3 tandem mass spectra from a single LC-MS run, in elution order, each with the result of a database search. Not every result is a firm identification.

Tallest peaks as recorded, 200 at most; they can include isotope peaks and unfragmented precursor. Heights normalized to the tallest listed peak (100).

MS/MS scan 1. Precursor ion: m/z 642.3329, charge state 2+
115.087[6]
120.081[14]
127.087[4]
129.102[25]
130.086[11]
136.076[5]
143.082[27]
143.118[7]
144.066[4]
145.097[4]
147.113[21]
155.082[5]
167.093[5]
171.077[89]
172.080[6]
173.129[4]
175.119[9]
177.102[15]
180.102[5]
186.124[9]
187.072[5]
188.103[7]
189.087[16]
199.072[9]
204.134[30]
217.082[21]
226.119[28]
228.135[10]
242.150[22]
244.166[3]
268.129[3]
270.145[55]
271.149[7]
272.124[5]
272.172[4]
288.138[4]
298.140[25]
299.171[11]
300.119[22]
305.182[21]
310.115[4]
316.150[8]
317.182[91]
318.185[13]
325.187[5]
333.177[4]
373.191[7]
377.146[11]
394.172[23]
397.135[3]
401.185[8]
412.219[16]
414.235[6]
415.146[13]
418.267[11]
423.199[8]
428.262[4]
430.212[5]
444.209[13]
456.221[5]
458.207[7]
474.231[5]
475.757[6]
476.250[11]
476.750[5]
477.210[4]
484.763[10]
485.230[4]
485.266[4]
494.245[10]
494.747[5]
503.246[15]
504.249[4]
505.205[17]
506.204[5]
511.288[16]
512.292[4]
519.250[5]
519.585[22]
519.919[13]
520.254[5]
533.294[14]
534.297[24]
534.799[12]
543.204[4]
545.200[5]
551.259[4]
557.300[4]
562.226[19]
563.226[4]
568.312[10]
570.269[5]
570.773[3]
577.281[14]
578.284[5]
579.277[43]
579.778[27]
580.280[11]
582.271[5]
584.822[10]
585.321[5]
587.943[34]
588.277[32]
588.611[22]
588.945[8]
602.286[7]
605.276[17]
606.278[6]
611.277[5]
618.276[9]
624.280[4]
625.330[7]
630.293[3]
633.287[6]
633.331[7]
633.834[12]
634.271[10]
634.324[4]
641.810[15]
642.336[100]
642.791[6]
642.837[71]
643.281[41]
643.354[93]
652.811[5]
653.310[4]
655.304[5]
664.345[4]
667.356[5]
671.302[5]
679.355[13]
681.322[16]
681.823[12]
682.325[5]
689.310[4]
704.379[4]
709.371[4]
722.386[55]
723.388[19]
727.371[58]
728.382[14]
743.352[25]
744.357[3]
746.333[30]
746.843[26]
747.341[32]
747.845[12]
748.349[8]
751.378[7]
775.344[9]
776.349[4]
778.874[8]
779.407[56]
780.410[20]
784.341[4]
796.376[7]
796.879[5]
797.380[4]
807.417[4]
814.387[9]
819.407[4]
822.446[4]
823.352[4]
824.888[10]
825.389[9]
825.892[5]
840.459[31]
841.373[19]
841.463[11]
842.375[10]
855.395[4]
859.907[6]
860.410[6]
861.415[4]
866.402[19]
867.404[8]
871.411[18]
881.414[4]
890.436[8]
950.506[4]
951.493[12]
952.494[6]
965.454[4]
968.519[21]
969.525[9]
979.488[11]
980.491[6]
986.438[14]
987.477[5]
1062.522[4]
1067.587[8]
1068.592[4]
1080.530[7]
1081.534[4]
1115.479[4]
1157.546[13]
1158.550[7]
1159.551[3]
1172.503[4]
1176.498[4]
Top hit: DTVQIH[+57.0215]DITGK (confidence 0.90)
Peak annotations: 147.11 = y1, 204.13 = y2, 305.18 = y3, 418.27 = y4, 533.29 = y5, 727.37 = y6, 840.46 = y7, 968.52 = y8, 484.76 = y8++, 1067.59 = y9, 534.30 = y9++, 584.82 = y10++, 217.08 = b2, 316.15 = b3, 444.21 = b4, 751.38 = b6, 866.40 = b7, 979.49 = b8, 1080.53 = b9, 129.10 = y1-H2O, 130.09 = y1-NH3, 186.12 = y2-H2O, 709.37 = y6-H2O, 822.45 = y7-H2O, 412.22 = y7-NH3++, 950.51 = y8-H2O, 951.49 = y8-NH3, 475.76 = y8-H2O++, 476.25 = y8-NH3++, 199.07 = b2-H2O, 298.14 = b3-H2O, 1062.52 = b9-H2O, 189.09 = a2, 633.33 = p-H2O++, 642.34 = p++, 423.20 = int. IH[+57.0215]D, 551.26 = int. QIH[+57.0215]D, 476.75 = y8-NH3++ isotope, 485.27 = y8++ isotope, 534.80 = y9++ isotope, 585.32 = y10++ isotope, 642.84 = p++ isotope, 841.46 = y7 isotope, 867.40 = b7 isotope, 952.49 = y8-NH3 isotope, 969.53 = y8 isotope, 980.49 = b8 isotope, 1068.59 = y9 isotope, 1081.53 = b9 isotope

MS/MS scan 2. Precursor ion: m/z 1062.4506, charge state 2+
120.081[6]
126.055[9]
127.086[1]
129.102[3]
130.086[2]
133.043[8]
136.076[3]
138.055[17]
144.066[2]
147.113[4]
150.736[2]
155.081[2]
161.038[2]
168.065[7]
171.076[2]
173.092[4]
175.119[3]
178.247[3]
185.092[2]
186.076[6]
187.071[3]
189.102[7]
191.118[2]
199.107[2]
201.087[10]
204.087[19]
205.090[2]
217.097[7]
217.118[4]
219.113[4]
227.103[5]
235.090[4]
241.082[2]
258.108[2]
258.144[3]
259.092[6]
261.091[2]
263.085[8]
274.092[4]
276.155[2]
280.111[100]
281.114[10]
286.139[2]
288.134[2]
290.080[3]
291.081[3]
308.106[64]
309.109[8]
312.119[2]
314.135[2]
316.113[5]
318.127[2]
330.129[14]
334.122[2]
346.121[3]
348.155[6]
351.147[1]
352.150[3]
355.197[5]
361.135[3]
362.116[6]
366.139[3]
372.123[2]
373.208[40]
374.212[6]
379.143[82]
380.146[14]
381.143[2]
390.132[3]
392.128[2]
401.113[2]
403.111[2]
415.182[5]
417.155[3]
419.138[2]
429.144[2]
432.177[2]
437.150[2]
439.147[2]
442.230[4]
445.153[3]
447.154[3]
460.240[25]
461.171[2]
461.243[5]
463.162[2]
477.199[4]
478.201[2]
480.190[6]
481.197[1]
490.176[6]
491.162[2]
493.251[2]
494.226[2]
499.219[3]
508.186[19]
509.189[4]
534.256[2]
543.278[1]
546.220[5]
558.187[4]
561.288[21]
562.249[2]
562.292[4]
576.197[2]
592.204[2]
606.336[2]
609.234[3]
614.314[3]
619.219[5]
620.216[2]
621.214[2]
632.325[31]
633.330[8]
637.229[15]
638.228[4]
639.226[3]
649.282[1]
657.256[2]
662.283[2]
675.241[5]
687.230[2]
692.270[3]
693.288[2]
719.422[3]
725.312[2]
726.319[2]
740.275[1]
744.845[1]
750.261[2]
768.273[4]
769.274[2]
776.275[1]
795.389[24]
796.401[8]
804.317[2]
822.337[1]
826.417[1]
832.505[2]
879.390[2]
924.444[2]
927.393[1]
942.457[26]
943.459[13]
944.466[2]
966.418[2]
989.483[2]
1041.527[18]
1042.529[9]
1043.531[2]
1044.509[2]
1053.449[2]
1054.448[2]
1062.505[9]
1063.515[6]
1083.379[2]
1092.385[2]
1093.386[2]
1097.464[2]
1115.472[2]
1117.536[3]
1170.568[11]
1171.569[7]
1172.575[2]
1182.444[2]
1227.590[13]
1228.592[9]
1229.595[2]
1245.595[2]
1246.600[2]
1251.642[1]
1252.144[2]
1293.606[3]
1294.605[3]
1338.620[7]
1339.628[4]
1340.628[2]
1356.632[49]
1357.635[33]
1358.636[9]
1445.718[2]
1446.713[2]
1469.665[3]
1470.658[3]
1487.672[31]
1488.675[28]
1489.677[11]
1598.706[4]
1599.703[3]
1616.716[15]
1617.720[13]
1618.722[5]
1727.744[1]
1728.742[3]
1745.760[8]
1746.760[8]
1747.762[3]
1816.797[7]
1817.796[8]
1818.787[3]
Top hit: C[+57.0215]FAEEMEGEVFYATSPEK (confidence 0.99)
Peak annotations: 147.11 = y1, 276.16 = y2, 373.21 = y3, 460.24 = y4, 561.29 = y5, 632.33 = y6, 795.39 = y7, 942.46 = y8, 1041.53 = y9, 1170.57 = y10, 1227.59 = y11, 1356.63 = y12, 1487.67 = y13, 1616.72 = y14, 1745.76 = y15, 1816.80 = y16, 308.11 = b2, 379.14 = b3, 508.19 = b4, 637.23 = b5, 768.27 = b6, 1083.38 = b9, 1182.44 = b10, 129.10 = y1-H2O, 130.09 = y1-NH3, 258.14 = y2-H2O, 355.20 = y3-H2O, 442.23 = y4-H2O, 543.28 = y5-H2O, 614.31 = y6-H2O, 924.44 = y8-H2O, 1338.62 = y12-H2O, 1469.67 = y13-H2O, 1598.71 = y14-H2O, 1727.74 = y15-H2O, 1728.74 = y15-NH3, 361.14 = b3-H2O, 490.18 = b4-H2O, 619.22 = b5-H2O, 750.26 = b6-H2O, 133.04 = a1, 280.11 = a2, 351.15 = a3, 480.19 = a4, 609.23 = a5, 740.28 = a6, 1053.45 = p-H2O++, 155.08 = int. AT-H2O, 173.09 = int. AT, 185.09 = int. SP, 187.07 = int. EG, 191.12 = int. FA-CO, 199.11 = int. PE-CO, 201.09 = int. AE, 219.11 = int. FA, 227.10 = int. PE, 241.08 = int. EE-H2O, 259.09 = int. EE, 261.09 = int. EM, 286.14 = int. GEV, 312.12 = int. AEE-H2O, 314.14 = int. SPE, 316.11 = int. EGE, 330.13 = int. AEE, 348.16 = int. FAE, 372.12 = int. EEM-H2O, 390.13 = int. EEM, 415.18 = int. EGEV, 447.15 = int. EMEG, 461.17 = int. AEEM, 477.20 = int. FAEE, 120.08 = immonium F, 136.08 = immonium Y, 281.11 = a2 isotope, 309.11 = b2 isotope, 374.21 = y3 isotope, 380.15 = b3 isotope, 461.24 = y4 isotope, 478.20 = int. FAEE isotope, 481.20 = a4 isotope, 509.19 = b4 isotope, 562.29 = y5 isotope, 620.22 = b5-H2O isotope, 633.33 = y6 isotope, 638.23 = b5 isotope, 639.23 = b5 2nd isotope, 769.27 = b6 isotope, 943.46 = y8 isotope, 944.47 = y8 2nd isotope, 1042.53 = y9 isotope, 1043.53 = y9 2nd isotope, 1171.57 = y10 isotope, 1172.58 = y10 2nd isotope, 1228.59 = y11 isotope, 1229.60 = y11 2nd isotope, 1339.63 = y12-H2O isotope, 1340.63 = y12-H2O 2nd isotope, 1357.64 = y12 isotope, 1358.64 = y12 2nd isotope, 1470.66 = y13-H2O isotope, 1488.68 = y13 isotope, 1489.68 = y13 2nd isotope, 1599.70 = y14-H2O isotope, 1617.72 = y14 isotope, 1618.72 = y14 2nd isotope, 1746.76 = y15 isotope, 1747.76 = y15 2nd isotope, 1817.80 = y16 isotope, 1818.79 = y16 2nd isotope

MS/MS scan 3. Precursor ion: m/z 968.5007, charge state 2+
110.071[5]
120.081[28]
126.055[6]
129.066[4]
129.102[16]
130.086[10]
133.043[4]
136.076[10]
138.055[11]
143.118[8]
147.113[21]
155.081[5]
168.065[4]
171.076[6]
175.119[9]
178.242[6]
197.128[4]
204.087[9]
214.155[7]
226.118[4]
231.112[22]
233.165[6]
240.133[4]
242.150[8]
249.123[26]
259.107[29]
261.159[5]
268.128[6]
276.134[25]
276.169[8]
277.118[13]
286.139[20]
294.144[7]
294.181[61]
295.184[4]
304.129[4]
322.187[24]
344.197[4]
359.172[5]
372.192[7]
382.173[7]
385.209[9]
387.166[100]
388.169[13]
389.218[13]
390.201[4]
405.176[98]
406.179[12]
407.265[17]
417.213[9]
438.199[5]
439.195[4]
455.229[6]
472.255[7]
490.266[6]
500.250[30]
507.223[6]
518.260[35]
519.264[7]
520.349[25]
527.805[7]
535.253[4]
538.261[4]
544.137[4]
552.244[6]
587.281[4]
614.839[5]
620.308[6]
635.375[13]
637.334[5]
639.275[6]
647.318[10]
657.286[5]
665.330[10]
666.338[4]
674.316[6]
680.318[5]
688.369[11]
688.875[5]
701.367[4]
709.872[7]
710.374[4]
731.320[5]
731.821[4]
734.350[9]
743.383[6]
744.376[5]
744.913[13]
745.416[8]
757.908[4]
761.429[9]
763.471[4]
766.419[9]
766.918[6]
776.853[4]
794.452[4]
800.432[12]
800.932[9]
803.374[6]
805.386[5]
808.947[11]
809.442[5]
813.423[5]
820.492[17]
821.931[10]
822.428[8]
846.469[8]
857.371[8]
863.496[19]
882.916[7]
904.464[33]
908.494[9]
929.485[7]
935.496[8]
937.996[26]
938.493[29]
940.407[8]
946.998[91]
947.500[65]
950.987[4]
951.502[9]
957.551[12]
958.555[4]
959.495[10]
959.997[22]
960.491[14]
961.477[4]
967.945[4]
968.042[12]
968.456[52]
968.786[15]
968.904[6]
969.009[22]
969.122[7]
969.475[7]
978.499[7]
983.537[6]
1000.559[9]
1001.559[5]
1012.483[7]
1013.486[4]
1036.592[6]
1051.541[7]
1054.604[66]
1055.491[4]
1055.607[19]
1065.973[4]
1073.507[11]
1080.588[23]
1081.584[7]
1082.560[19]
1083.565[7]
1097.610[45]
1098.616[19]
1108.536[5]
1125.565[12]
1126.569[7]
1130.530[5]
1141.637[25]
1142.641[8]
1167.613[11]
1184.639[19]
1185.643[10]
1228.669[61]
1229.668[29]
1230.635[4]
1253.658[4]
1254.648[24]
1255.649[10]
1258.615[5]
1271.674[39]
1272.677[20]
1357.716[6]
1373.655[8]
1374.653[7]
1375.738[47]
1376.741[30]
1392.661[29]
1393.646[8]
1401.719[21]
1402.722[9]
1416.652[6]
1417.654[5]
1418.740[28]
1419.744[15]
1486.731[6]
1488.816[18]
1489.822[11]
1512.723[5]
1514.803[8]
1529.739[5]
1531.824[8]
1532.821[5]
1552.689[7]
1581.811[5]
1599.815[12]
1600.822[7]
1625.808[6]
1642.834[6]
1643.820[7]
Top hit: EFQLFSSPHGK[+43.0058]DLLFK (confidence 0.80); or other (confidence 0.20)
Peak annotations: 147.11 = y1, 294.18 = y2, 407.27 = y3, 520.35 = y4, 635.38 = y5, 863.50 = y7, 1000.56 = y8, 1097.61 = y9, 1184.64 = y10, 1271.67 = y11, 1418.74 = y12, 709.87 = y12++, 1531.82 = y13, 766.42 = y13++, 277.12 = b2, 405.18 = b3, 518.26 = b4, 665.33 = b5, 1073.51 = b9, 1130.53 = b10, 1416.65 = b12, 1529.74 = b13, 1642.83 = b14, 129.10 = y1-H2O, 130.09 = y1-NH3, 276.17 = y2-H2O, 846.47 = y7-NH3, 983.54 = y8-NH3, 1080.59 = y9-NH3, 1167.61 = y10-NH3, 1253.66 = y11-H2O, 1254.65 = y11-NH3, 1401.72 = y12-NH3, 701.37 = y12-NH3++, 1514.80 = y13-NH3, 757.91 = y13-NH3++, 821.93 = y14-NH3++, 259.11 = b2-H2O, 387.17 = b3-H2O, 500.25 = b4-H2O, 647.32 = b5-H2O, 734.35 = b6-H2O, 1055.49 = b9-H2O, 1512.72 = b13-NH3, 1625.81 = b14-NH3, 249.12 = a2, 490.27 = a4, 637.33 = a5, 959.50 = p-H2O++, 214.16 = int. QL-CO, 233.17 = int. LF-CO, 242.15 = int. QL, 261.16 = int. LF, 276.13 = int. FQ, 389.22 = int. FQL, 110.07 = immonium H, 120.08 = immonium F, 295.18 = y2 isotope, 388.17 = b3-H2O isotope, 406.18 = b3 isotope, 519.26 = b4 isotope, 666.34 = b5 isotope, 710.37 = y12++ isotope, 766.92 = y13++ isotope, 822.43 = y14-NH3++ isotope, 960.00 = p-H2O++ isotope, 960.49 = p-H2O++ 2nd isotope, 1001.56 = y8 isotope, 1081.58 = y9-NH3 isotope, 1098.62 = y9 isotope, 1185.64 = y10 isotope, 1255.65 = y11-NH3 isotope, 1272.68 = y11 isotope, 1402.72 = y12-NH3 isotope, 1417.65 = b12 isotope, 1419.74 = y12 isotope, 1532.82 = y13 isotope

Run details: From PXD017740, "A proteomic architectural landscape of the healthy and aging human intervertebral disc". The biological material was derived from Homo sapiens. Protease used: trypsin. MS2 spectra: HCD, acquired on Orbitrap Fusion Lumos.